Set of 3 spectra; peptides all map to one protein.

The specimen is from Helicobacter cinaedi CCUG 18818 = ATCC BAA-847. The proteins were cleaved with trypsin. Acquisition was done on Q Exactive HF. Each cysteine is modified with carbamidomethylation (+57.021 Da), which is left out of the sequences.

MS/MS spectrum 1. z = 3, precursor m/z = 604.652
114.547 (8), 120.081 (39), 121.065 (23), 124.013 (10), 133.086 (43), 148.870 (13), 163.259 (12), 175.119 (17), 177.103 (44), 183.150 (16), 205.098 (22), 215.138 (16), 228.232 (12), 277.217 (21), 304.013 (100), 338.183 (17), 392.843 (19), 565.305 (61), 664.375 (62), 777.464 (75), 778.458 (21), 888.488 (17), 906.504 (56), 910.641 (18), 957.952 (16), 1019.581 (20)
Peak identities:
| m/z | ion |
|---|---|
| 120.081 | Imm-F |
| 175.119 | y1 |
| 177.103 | a2 |
| 205.098 | b2 |
| 338.183 | y2 |
| 565.305 | y4 |
| 664.375 | y5 |
| 777.464 | y6 |
| 888.488 | y7-H2O |
| 906.504 | y7 |
| 1019.581 | y8 |
Plausible peptides:
* GFESMAGLIELVNLYR, probability 99%

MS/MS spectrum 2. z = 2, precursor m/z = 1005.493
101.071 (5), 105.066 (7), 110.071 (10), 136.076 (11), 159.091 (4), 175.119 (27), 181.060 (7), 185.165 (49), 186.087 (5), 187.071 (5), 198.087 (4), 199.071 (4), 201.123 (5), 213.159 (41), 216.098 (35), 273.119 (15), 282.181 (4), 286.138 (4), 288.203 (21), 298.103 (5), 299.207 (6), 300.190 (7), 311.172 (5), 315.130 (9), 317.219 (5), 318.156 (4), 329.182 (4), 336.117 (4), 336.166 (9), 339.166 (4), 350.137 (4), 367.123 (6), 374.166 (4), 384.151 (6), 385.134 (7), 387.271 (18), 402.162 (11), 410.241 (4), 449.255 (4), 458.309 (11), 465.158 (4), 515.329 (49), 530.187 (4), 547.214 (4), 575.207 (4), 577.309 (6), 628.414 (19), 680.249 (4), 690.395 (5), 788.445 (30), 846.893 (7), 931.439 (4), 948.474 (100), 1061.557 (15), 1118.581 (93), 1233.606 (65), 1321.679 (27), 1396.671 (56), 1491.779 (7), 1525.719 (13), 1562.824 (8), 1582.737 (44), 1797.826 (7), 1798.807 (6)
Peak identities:
| m/z | ion |
|---|---|
| 101.071 | Imm-Q |
| 136.076 | Imm-Y |
| 175.119 | y1 |
| 185.165 | a2 |
| 186.087 | internal-QG |
| 187.071 | internal-GE |
| 198.087 | internal-SQ-H2O |
| 201.123 | internal-LS |
| 213.159 | b2 |
| 216.098 | internal-SQ |
| 273.119 | internal-SQG |
| 282.181 | b3-H2O |
| 286.138 | internal-DGI |
| 288.203 | y2 |
| 300.190 | b3 |
| 311.172 | internal-LSQ-H2O |
| 315.130 | internal-QGE |
| 329.182 | internal-LSQ |
| 336.117 | internal-YDG |
| 350.137 | internal-GEY |
| 387.271 | y3 |
| 402.162 | internal-SQGE |
| 410.241 | b4-H2O |
| 458.309 | y4 |
| 465.158 | internal-GEYD |
| 515.329 | y5 |
| 628.414 | y6 |
| 788.445 | y7 |
| 846.893 | y15-H2O++ |
| 931.439 | y8-NH3 |
| 948.474 | y8 |
| 1061.557 | y9 |
| 1118.581 | y10 |
| 1233.606 | y11 |
| 1396.671 | y12 |
| 1525.719 | y13 |
| 1582.737 | y14 |
| 1797.826 | y16 |
Plausible peptides:
* VLSQGEYDGICCLGAVIR, probability 99%

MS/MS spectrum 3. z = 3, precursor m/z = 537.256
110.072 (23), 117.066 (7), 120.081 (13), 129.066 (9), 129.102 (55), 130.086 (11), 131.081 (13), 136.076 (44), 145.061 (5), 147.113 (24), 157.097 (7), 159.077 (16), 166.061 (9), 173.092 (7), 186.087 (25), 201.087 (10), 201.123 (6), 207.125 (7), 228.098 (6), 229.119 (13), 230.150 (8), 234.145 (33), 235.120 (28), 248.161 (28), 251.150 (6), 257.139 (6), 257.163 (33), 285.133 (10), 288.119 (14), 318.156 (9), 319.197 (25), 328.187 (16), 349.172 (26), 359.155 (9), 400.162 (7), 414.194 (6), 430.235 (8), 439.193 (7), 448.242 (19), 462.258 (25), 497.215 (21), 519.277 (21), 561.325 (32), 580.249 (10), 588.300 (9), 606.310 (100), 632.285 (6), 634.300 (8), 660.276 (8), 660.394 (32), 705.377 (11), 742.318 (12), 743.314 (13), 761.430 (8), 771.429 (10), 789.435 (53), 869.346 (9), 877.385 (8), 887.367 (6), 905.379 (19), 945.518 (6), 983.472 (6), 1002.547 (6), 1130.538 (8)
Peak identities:
| m/z | ion |
|---|---|
| 110.072 | Imm-H |
| 117.066 | a2 |
| 120.081 | Imm-F |
| 129.102 | y1-H2O |
| 130.086 | y1-NH3 |
| 131.081 | internal-SA-CO |
| 136.076 | Imm-Y |
| 145.061 | b2 |
| 147.113 | y1 |
| 159.077 | internal-SA |
| 173.092 | internal-AT |
| 201.087 | internal-AE |
| 207.125 | internal-PH-CO |
| 228.098 | b3-H2O |
| 230.150 | y2-H2O |
| 235.120 | internal-PH |
| 248.161 | y2 |
| 257.139 | internal-HF-CO |
| 285.133 | internal-HF |
| 288.119 | internal-SAE |
| 319.197 | y3 |
| 359.155 | internal-SAEA |
| 400.162 | internal-HFD |
| 448.242 | y4 |
| 497.215 | internal-PHFD |
| 519.277 | y5 |
| 588.300 | y6-H2O |
| 606.310 | y6 |
| 634.300 | y11++ |
| 660.276 | internal-PHFDY |
| 705.377 | y7 |
| 742.318 | b7 |
| 877.385 | a8 |
| 887.367 | b8-H2O |
| 905.379 | b8 |
| 983.472 | y9 |
| 1130.538 | y10 |
Plausible peptides:
* GSTPHFDYVSAEATK, probability 99%
Probably mixed in: AGGVEVVIDSK (2+, m/z 537.30): b2 129.066, b3 186.087, y2 234.145, y3 349.172, y4 462.258, y5 561.325, y6 660.394, y7 789.435, y10 1002.547

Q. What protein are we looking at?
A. 6,7-dimethyl-8-ribityllumazine synthase (ribH, A0AAI8MMR0).

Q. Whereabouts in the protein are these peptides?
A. VLSQGEYDGICCLGAVIR (67-84), GSTPHFDYVSAEATK (85-99), GFESMAGLIELVNLYR (137-152).

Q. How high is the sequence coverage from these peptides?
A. Coverage by residue: 49 of 156 (31%).